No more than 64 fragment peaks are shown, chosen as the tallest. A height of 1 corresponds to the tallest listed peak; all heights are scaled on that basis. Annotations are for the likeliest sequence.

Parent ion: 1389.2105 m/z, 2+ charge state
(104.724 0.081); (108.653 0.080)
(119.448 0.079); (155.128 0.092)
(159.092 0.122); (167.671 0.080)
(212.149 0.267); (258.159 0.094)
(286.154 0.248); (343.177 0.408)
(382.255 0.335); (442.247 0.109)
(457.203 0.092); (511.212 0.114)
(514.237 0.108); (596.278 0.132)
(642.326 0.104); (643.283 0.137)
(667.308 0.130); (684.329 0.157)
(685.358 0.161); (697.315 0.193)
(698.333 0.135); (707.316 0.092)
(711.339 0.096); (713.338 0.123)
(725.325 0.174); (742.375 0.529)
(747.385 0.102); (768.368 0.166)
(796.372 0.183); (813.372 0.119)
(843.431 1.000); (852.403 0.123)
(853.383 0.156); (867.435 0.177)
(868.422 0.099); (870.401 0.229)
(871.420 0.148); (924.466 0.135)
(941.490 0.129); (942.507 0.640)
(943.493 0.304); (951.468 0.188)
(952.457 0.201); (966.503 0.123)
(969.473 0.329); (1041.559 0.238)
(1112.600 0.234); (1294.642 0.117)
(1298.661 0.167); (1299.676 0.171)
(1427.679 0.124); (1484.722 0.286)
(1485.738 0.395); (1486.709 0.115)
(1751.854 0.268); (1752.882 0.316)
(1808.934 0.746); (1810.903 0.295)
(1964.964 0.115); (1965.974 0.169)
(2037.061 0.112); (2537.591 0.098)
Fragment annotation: 155.128 is y1 | 159.092 is imm W | 212.149 is y2 | 258.159 is a2 | 286.154 is b2 | 343.177 is b3 | 382.255 is y4 | 442.247 is b4 | 596.278 is b6-NH3 | 685.358 is y7 | 725.325 is b7-NH3 | 742.375 is y8 | 796.372 is b8-NH3 | 843.431 is y9 | 852.403 is b9-H2O | 853.383 is b9-NH3 | 867.435 is y18-H2O^2 | 870.401 is b9 | 942.507 is y10 | 951.468 is b10-H2O | 952.457 is b10-NH3 | 969.473 is b10 | 1041.559 is y11 | 1112.600 is y12 | 1298.661 is y13 | 1299.676 is y13 M+1 | 1484.722 is y15 | 1485.738 is y15 M+1 | 1808.934 is y19
Possible peptides: {"VWGVGNEAGVGPGLGEWAVVTGSTDGIGK[+8.0142]": "firm"}
Modifications: a heavy SILAC label on K29
Chemical formula: C117[13C]6H189N31[15N]2O40
Backbone bonds with an ion: 16 of 28
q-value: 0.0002
Protein: Very-long-chain 3-oxoacyl-CoA reductase (HSD17B12, Q53GQ0)
Location: 36-64
Organism: Homo sapiens
Observed mass: 2776.406 Da
Residues the ladder does not order: V1-W2, G5-G9, G11-L14, G15-E16, S23-D25, G26-I27

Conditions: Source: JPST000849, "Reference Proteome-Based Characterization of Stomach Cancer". This one is from Homo sapiens. The proteins were cleaved with trypsin. Which instrument and fragmentation? Q Exactive and HCD.